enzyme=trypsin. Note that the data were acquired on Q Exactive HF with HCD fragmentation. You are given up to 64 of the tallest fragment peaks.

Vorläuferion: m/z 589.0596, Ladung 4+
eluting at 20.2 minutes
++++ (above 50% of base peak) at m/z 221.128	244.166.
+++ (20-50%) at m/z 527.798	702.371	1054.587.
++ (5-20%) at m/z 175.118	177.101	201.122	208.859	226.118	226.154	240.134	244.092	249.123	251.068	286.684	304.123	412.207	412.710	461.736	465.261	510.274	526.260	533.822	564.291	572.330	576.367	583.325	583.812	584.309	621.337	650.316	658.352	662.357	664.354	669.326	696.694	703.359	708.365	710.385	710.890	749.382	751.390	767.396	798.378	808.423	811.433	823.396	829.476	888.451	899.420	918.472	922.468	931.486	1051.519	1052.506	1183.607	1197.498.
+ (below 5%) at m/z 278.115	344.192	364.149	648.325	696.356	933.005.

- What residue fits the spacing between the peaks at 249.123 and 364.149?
  Peak-to-peak difference 115.026; matches aspartate (D), residue mass 115.027.

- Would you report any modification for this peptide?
  No reportable modification.

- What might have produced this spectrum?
  TFDQSKLNHVEPQEKNTLPK (confidence 99%)

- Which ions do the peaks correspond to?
  221.128 -> a2; 226.118 -> internal-PQ; 226.154 -> y2-H2O; 244.092 -> internal-DQ; 244.166 -> y2; 249.123 -> b2; 344.192 -> internal-QSK; 364.149 -> b3; 527.798 -> y9 2+; 572.330 -> y5; 583.325 -> y10-H2O 2+; 583.812 -> y10-NH3 2+; 621.337 -> y16 3+; 650.316 -> b11 2+; 702.371 -> y18 3+; 710.385 -> y12 2+; 710.890 -> y12 2+ 13C; 751.390 -> y19 3+; 767.396 -> y13 2+; 829.476 -> y7; 1054.587 -> y9

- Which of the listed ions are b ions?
  b2, b3 and b11.

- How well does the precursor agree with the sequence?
  Theoretical m/z = 589.0591, thus error = +0.8 ppm.

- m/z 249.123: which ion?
  m/z 249.123 is identified as b2, representing the first 2 residues (TF), charge 1+.